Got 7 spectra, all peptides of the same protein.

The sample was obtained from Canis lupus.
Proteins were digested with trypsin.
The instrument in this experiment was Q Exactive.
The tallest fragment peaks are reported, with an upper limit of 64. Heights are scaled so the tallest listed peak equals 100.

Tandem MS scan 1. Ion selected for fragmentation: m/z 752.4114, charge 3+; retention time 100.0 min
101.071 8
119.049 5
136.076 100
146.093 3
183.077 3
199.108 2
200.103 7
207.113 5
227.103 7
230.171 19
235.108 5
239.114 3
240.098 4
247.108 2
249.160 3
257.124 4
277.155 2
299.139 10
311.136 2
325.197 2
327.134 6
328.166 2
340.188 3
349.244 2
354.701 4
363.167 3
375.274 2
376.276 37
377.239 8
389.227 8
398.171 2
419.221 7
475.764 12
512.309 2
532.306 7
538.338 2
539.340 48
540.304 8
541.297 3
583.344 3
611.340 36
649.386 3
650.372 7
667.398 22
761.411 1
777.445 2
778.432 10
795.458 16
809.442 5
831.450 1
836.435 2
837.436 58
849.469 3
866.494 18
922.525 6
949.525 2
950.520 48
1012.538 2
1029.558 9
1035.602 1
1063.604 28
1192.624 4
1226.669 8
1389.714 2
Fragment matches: Q immonium = 101.071, Y immonium = 136.076, int PE-CO = 199.108, int AQ = 200.103, int YA-CO = 207.113, int PE = 227.103, cleaved tag = 230.171, int YA = 235.108, int LY-CO = 249.160, int QQ = 257.124, int LY = 277.155, int YY-CO = 299.139, int YY = 327.134, int PEL = 340.188, a1 = 349.244, int YAQ = 363.167, y1 = 376.276, b1 = 377.239, int YYA = 398.171, a2 = 512.309, y2 = 539.340, b2 = 540.304, a3 = 583.344, b3 = 611.340, y3-H2O = 649.386, y3-NH3 = 650.372, y3 = 667.398, y4-H2O = 777.445, y4-NH3 = 778.432, y4 = 795.458, a5 = 809.442, b5 = 837.436, y5-NH3 = 849.469, y5 = 866.494, a6 = 922.525, b6 = 950.520, y6-NH3 = 1012.538, y6 = 1029.558, a7 = 1035.602, b7 = 1063.604, y7 = 1192.624, b8 = 1226.669
Interpretation: (tmt)-FYAPELLYYAQQYK(tmt)
Confidence: very strong, 99%

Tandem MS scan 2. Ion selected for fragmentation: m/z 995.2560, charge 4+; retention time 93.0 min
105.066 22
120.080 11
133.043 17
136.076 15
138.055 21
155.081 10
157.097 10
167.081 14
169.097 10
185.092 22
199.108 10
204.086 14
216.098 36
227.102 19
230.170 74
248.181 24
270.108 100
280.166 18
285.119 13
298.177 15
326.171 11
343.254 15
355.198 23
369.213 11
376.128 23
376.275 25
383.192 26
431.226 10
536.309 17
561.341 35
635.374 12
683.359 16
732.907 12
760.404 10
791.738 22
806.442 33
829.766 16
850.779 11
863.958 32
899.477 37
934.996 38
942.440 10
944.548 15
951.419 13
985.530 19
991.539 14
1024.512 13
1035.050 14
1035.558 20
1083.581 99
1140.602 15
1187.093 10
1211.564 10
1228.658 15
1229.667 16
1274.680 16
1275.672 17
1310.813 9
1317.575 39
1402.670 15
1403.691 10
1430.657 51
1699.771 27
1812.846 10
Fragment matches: F immonium = 120.080, C(cam) immonium = 133.043, int PG = 155.081, int PS-CO = 157.097, int PS-H2O = 167.081, int PS = 185.092, b2 = 216.098, cleaved tag = 230.170, int PGD = 270.108, int LPS-H2O = 280.166, int LPS = 298.177, int DLP = 326.171, int PSLA = 369.213, b3 = 376.128, y1 = 376.275, int LPGD = 383.192, y2 = 536.309, y5^2+ = 561.341, y3 = 635.374, y8^2+ = 732.907, y9^2+ = 806.442, y10^2+ = 863.958, y11^2+ = 899.477, y12^2+ = 934.996, y13^2+ = 991.539, y14^2+ = 1035.050, y14^2+ M+1 = 1035.558, y15^2+ = 1083.581, y19^2+ = 1274.680, b11 = 1317.575, a12 = 1402.670, b12 = 1430.657, b15 = 1699.771, b16 = 1812.846
Interpretation: SQC(cam)LAEVERDELPGDLPSLAADFVEDK(tmt)EVC(cam)K(tmt)
Confidence: very strong, 99%

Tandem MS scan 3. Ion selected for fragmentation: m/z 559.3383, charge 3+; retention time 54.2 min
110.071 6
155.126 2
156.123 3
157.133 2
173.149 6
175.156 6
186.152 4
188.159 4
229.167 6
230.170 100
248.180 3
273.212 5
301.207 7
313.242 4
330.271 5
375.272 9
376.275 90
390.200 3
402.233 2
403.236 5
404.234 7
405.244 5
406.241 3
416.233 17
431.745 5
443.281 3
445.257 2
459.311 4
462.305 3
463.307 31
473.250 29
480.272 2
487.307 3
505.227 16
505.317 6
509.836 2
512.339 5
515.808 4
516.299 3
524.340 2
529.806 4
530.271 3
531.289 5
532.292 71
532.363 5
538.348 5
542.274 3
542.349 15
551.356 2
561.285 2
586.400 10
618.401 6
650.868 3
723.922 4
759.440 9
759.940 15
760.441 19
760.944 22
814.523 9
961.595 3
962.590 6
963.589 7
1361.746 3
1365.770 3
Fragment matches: cleaved tag = 230.170, y1 = 376.275, b1 = 390.200, b3^2+ = 431.745, b4^2+ = 480.272, y2-H2O = 487.307, b2 = 505.227, y2 = 505.317, b5^2+ = 529.806, y3 = 618.401, b7^2+ = 650.868, y5 = 814.523
Interpretation: (tmt)-C(cam)DK(tmt)PVLEK(tmt)
Confidence: very strong, 99%

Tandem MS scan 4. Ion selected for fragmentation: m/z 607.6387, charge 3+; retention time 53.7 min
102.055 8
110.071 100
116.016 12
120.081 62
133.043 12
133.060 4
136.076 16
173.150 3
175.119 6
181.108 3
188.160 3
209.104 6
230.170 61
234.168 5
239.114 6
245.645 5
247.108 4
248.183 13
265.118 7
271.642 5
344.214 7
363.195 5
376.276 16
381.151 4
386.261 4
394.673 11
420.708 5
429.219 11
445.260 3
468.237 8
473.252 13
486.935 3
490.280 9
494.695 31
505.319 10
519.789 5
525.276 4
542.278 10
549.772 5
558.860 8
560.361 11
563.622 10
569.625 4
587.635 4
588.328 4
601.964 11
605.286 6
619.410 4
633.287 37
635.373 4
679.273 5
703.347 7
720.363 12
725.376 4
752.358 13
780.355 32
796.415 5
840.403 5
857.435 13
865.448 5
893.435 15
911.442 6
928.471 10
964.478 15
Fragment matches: E immonium = 102.055, H immonium = 110.071, F immonium = 120.081, C(cam) immonium = 133.043, y1 = 133.060, int AH-CO = 181.108, int AH = 209.104, cleaved tag = 230.170, b1 = 344.214, y5-NH3^2+ = 420.708, y5^2+ = 429.219, a2 = 445.260, b2 = 473.252, parent-NH3^3+ = 601.964, a3 = 605.286, b3 = 633.287, y4-NH3 = 703.347, y4 = 720.363, int HK(tmt)DD = 725.376, a4 = 752.358, b4 = 780.355, y5-NH3 = 840.403, y5 = 857.435, a5 = 865.448, b5 = 893.435, y6-NH3 = 911.442, y6 = 928.471, b6 = 964.478
Interpretation: (tmt)-NEC(cam)FLAHK(tmt)DDN
Confidence: very strong, 98%

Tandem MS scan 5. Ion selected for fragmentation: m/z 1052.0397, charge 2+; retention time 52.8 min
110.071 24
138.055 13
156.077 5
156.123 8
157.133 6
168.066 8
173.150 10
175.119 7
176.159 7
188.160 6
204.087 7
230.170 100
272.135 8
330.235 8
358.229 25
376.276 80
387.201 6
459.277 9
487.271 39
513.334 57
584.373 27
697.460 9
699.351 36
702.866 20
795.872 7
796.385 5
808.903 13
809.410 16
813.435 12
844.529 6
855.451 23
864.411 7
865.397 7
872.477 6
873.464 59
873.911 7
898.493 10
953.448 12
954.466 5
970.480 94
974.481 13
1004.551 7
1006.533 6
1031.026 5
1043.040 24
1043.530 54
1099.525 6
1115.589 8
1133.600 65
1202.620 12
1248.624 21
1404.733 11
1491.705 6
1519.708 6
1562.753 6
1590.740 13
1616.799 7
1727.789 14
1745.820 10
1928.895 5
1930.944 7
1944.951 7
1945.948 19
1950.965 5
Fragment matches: H immonium = 110.071, cleaved tag = 230.170, int DR = 272.135, a1 = 330.235, b1 = 358.229, y1 = 376.276, a2 = 459.277, b2 = 487.271, y2 = 513.334, y3 = 584.373, y4 = 697.460, b4 = 699.351, y9^2+ = 702.866, b11^2+ = 795.872, y11^2+ = 808.903, y11^2+ M+1 = 809.410, y5 = 844.529, b5 = 855.451, b12^2+ = 864.411, b6-NH3 = 953.448, b6 = 970.480, y6 = 1004.551, parent-H2O^2+ = 1043.040, parent-NH3^2+ = 1043.530, b7 = 1099.525, y7-H2O = 1115.589, y7 = 1133.600, y8 = 1248.624, y9 = 1404.733, a10 = 1491.705, b10 = 1519.708, a11 = 1562.753, b11 = 1590.740, y11 = 1616.799, b12 = 1727.789
Interpretation: (tmt)-QEPDRN(deam)EC(cam)FLAHK(tmt)
Confidence: very strong, 99%

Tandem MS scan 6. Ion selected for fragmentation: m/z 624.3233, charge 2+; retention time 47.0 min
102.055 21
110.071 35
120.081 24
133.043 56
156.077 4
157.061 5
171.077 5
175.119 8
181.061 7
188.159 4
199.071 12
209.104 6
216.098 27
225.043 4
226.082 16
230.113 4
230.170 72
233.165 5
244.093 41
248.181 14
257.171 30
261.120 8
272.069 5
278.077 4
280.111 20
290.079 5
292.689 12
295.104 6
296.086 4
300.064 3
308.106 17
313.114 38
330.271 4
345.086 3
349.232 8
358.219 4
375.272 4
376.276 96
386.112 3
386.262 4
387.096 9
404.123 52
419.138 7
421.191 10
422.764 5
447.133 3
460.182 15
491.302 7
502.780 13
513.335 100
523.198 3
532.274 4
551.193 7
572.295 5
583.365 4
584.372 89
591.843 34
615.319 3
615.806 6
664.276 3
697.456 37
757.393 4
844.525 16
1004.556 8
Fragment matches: E immonium = 102.055, H immonium = 110.071, F immonium = 120.081, C(cam) immonium = 133.043, int AH = 209.104, a2 = 216.098, b2-H2O = 226.082, cleaved tag = 230.170, b2 = 244.093, int EC(cam)-H2O = 272.069, int C(cam)F-CO = 280.111, int EC(cam) = 290.079, int C(cam)F = 308.106, y4^2+ = 349.232, y1 = 376.276, b3-H2O = 386.112, b3-NH3 = 387.096, b3 = 404.123, int C(cam)FL = 421.191, y5^2+ = 422.764, y6^2+ = 502.780, y2 = 513.335, a4 = 523.198, b4 = 551.193, y3 = 584.372, parent-H2O^2+ = 615.319, parent-NH3^2+ = 615.806, b5 = 664.276, y4 = 697.456, y5 = 844.525, y6 = 1004.556
Interpretation: NEC(cam)FLAHK(tmt)
Confidence: very strong, 99%

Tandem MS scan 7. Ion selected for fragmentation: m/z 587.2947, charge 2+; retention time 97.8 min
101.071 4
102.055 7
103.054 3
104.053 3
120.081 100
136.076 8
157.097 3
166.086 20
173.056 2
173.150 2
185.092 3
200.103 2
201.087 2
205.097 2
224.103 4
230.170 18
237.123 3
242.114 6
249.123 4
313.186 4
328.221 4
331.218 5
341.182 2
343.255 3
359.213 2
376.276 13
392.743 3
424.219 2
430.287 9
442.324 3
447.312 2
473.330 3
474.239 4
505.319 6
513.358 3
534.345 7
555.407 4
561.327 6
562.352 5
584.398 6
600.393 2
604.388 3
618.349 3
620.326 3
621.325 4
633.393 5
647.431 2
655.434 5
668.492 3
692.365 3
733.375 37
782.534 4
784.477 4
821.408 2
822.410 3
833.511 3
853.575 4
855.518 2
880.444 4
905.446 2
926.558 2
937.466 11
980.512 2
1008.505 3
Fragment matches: M immonium = 104.053, F immonium = 120.081, y1 = 166.086, int GD = 173.056, int FG = 205.097, cleaved tag = 230.170, y2 = 237.123, b1 = 331.218, b2 = 430.287, b3 = 561.327, b4 = 618.349, b5 = 733.375, b6 = 880.444, b7 = 937.466, a8 = 980.512, b8 = 1008.505
Interpretation: (tmt)-TVMGDFGAF
Confidence: very strong, 99%

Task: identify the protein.
Albumin (ALB, P49822).

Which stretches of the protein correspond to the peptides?
QEPDRNECFLAHK (118-130), NECFLAHK (123-130), NECFLAHKDDN (123-133), FYAPELLYYAQQYK (173-186), CDKPVLEK (303-310), SQCLAEVERDELPGDLPSLAADFVEDKEVCK (311-341), TVMGDFGAF (570-578).

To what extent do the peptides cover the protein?
A total of 78 of 608 residues (13%).